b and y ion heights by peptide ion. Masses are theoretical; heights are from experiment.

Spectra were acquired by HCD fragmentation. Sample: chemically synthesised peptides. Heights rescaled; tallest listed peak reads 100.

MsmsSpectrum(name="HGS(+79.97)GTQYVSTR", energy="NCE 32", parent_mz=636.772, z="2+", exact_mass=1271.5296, msms={175.119: (14, "y1"), 195.088: (100, "b2"), 276.167: (5, "y2"), 362.086: (8, "b3"), 363.199: (22, "y3"), 462.267: (13, "y4"), 520.155: (2, "b5"), 625.330: (18, "y5"), 648.214: (5, "b6"), 753.389: (17, "y6"), 811.277: (6, "b7"), 854.437: (9, "y7"), 910.345: (6, "b8"), 911.458: (56, "y8"), 1078.456: (10, "y9"), 1135.478: (8, "y10")})

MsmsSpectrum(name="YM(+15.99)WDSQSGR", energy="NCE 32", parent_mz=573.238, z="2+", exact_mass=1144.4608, msms={175.119: (4, "y1"), 232.140: (3, "y2"), 311.106: (30, "b2"), 319.172: (7, "y3"), 447.231: (4, "y4"), 491.706: (7, "y8²⁺"), 497.185: (1, "b3"), 534.263: (34, "y5"), 649.290: (33, "y6"), 835.369: (100, "y7"), 982.405: (4, "y8")})

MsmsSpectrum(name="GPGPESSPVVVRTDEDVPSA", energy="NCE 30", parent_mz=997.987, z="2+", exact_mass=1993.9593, msms={155.081: (7, "b2"), 177.087: (4, "y2"), 212.103: (3, "b3"), 274.140: (100, "y3"), 373.208: (7, "y4"), 438.198: (8, "b5"), 525.230: (3, "b6"), 612.262: (8, "b7"), 689.852: (4, "b14²⁺"), 811.886: (27, "b16²⁺"), 843.913: (3, "y16²⁺"), 861.421: (23, "b17²⁺"), 892.439: (4, "y17²⁺"), 907.452: (4, "b10"), 969.476: (6, "y19²⁺"), 989.453: (11, "y9"), 1006.520: (3, "b11"), 1088.522: (9, "y10"), 1187.590: (4, "y11"), 1383.711: (35, "y13"), 1470.743: (10, "y14"), 1557.776: (8, "y15"), 1622.766: (9, "b16"), 1721.834: (20, "b17")})

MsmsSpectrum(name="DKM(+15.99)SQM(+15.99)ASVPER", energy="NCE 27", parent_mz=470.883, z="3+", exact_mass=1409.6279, msms={175.119: (10, "y1"), 201.111: (17, "y3²⁺"), 244.129: (4, "b2"), 250.645: (1, "y4²⁺"), 303.631: (7, "b5²⁺"), 304.162: (2, "y2"), 377.149: (22, "b6²⁺"), 391.165: (2, "b3"), 401.214: (100, "y3"), 403.197: (4, "y7²⁺"), 412.667: (6, "b7²⁺"), 456.184: (8, "b8²⁺"), 478.197: (2, "b4"), 500.283: (25, "y4"), 584.260: (2, "y10²⁺"), 587.315: (55, "y5"), 606.255: (13, "b5"), 658.352: (31, "y6"), 753.291: (5, "b6"), 805.387: (4, "y7"), 824.328: (4, "b7"), 911.360: (6, "b8"), 1010.428: (1, "b9")})

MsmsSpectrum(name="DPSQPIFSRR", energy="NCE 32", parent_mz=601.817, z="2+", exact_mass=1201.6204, msms={175.119: (4, "y1"), 213.087: (1, "b2"), 388.232: (3, "y6²⁺"), 452.262: (1, "y7²⁺"), 495.778: (3, "y8²⁺"), 544.304: (100, "y9²⁺"), 775.457: (4, "y6")})

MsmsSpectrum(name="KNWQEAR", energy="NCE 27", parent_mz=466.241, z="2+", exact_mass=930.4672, msms={175.119: (13, "y1"), 243.145: (7, "b2"), 246.156: (25, "y2"), 345.172: (1, "y5²⁺"), 375.199: (8, "y3"), 402.193: (3, "y6²⁺"), 429.224: (1, "b3"), 503.257: (19, "y4"), 686.326: (8, "b5"), 689.337: (60, "y5"), 757.363: (2, "b6"), 803.379: (100, "y6")})

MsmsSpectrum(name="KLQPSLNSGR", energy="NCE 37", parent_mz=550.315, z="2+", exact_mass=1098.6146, msms={175.119: (3, "y1"), 232.140: (1, "y2"), 242.186: (6, "b2"), 319.172: (3, "y3"), 365.696: (3, "y7²⁺"), 370.245: (10, "b3"), 433.215: (7, "y4"), 546.299: (3, "y5"), 633.331: (9, "y6"), 730.384: (100, "y7"), 858.443: (23, "y8"), 971.527: (19, "y9")})

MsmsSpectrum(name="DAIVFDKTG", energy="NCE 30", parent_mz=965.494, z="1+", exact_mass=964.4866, msms={187.071: (11, "b2"), 300.155: (100, "b3"), 305.182: (28, "y3"), 399.224: (54, "b4"), 420.209: (20, "y4"), 546.292: (10, "b5"), 567.277: (26, "y5"), 661.319: (5, "b6"), 666.346: (11, "y6"), 890.462: (24, "b8")})

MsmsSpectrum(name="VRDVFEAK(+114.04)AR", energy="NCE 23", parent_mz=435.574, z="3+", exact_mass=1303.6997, msms={175.119: (7, "y1"), 235.640: (3, "b4²⁺"), 244.651: (7, "y3²⁺"), 246.156: (42, "y2"), 256.177: (3, "b2"), 280.169: (33, "y4²⁺"), 309.174: (4, "b5²⁺"), 344.690: (9, "y5²⁺"), 371.204: (12, "b3"), 373.695: (23, "b6²⁺"), 409.214: (7, "b7²⁺"), 418.225: (6, "y6²⁺"), 470.272: (92, "b4"), 488.294: (63, "y3"), 530.283: (12, "b8²⁺"), 559.331: (100, "y4"), 617.341: (86, "b5"), 688.374: (51, "y5"), 746.383: (55, "b6"), 817.420: (12, "b7"), 835.442: (12, "y6")})

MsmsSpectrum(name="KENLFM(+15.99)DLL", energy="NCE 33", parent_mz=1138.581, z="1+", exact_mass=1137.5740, msms={258.145: (18, "b2"), 372.188: (28, "b3"), 485.272: (69, "b4"), 632.340: (100, "b5"), 779.376: (42, "b6"), 894.403: (89, "b7"), 1007.487: (51, "b8")})

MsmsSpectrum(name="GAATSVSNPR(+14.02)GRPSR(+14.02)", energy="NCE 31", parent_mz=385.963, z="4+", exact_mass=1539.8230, msms={129.066: (29, "b2"), 189.135: (6, "y1"), 200.103: (7, "b3"), 285.175: (2, "y7³⁺"), 293.675: (4, "y5²⁺"), 301.151: (2, "b4"), 323.190: (2, "y8³⁺"), 352.200: (15, "y9³⁺"), 373.219: (8, "y3"), 385.223: (35, "y10³⁺"), 414.234: (100, "y11³⁺"), 427.259: (5, "y7²⁺"), 447.916: (95, "y12³⁺"), 451.573: (14, "b14³⁺"), 471.595: (39, "y13³⁺"), 484.281: (3, "y8²⁺"), 527.797: (19, "y9²⁺"), 577.331: (10, "y10²⁺"), 620.847: (31, "y11²⁺"), 671.371: (8, "y12²⁺"), 676.855: (2, "b14²⁺")})

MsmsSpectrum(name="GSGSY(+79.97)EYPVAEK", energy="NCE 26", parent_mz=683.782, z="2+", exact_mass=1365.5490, msms={145.061: (8, "b2"), 147.113: (13, "y1"), 202.082: (1, "b3"), 276.155: (17, "y2"), 289.114: (7, "b4"), 347.193: (40, "y3"), 446.261: (6, "y4"), 532.144: (3, "b5"), 539.728: (1, "y8²⁺"), 543.314: (100, "y5"), 583.244: (46, "y9²⁺"), 611.755: (92, "y10²⁺"), 655.271: (18, "y11²⁺"), 661.187: (6, "b6"), 706.377: (40, "y6"), 824.250: (16, "b7"), 835.420: (29, "y7"), 921.303: (2, "b8"), 1020.371: (7, "b9"), 1078.449: (31, "y8"), 1091.408: (5, "b10"), 1165.481: (9, "y9"), 1220.451: (3, "b11"), 1222.503: (8, "y10")})

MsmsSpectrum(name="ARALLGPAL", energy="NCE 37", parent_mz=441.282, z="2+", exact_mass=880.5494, msms={132.102: (14, "y1"), 203.139: (2, "y2"), 228.146: (4, "b2"), 299.183: (4, "b3"), 300.192: (5, "y3"), 357.213: (1, "y4"), 412.267: (10, "b4"), 525.351: (7, "b5"), 582.372: (100, "b6"), 583.381: (25, "y6"), 679.425: (2, "b7"), 750.462: (6, "b8")})